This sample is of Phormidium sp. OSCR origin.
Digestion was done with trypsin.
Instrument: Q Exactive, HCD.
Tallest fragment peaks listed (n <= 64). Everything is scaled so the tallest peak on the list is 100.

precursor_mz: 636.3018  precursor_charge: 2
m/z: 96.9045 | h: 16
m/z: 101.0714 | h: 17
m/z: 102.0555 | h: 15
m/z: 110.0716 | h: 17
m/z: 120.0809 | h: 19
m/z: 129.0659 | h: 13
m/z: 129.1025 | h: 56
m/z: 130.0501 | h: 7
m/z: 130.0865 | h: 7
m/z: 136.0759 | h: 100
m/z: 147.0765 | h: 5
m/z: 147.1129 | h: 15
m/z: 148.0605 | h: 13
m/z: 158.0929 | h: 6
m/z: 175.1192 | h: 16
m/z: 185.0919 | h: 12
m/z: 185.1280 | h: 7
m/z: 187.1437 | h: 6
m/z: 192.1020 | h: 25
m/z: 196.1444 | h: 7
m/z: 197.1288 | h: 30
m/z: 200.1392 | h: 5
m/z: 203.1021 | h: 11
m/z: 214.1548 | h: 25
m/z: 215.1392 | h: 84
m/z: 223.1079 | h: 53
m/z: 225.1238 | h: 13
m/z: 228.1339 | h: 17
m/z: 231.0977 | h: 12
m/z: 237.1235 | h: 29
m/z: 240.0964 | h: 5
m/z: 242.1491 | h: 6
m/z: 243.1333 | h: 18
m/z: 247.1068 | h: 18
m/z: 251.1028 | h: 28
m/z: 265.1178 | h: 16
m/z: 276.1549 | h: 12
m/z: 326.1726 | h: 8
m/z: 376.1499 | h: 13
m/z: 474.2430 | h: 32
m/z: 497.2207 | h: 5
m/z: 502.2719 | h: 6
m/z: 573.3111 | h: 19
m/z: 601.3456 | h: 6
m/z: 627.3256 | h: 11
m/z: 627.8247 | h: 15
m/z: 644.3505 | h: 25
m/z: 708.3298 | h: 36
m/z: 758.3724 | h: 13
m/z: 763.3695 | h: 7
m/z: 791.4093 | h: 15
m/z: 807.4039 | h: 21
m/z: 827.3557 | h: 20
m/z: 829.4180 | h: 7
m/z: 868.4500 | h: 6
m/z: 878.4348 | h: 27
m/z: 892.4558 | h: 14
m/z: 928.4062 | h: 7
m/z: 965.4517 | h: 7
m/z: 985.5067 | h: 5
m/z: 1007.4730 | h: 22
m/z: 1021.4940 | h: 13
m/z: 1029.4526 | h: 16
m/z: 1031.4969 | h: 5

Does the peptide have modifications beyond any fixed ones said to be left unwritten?
No, none to report.

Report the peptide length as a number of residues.
11 residues.

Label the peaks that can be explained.
175.1192 y1 +R; 474.2430 y4 +GQN; 573.3111 y5 +V; 644.3505 y6 +A; 791.4093 y7 +F; 892.4558 y8 +T; 1021.4940 y9 +E; 251.1028 b2 +SY; 158.0929 y1-NH3; 627.3256 y6-NH3; 965.4517 b9-H2O; 223.1079 a2; 228.1339 internal AVG; 101.0714 immonium Q; 102.0555 immonium E; 120.0809 immonium F; 136.0759 immonium Y

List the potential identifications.
SYETFAVGQNR
Confidence in the match: 99%
Also possible: nothing close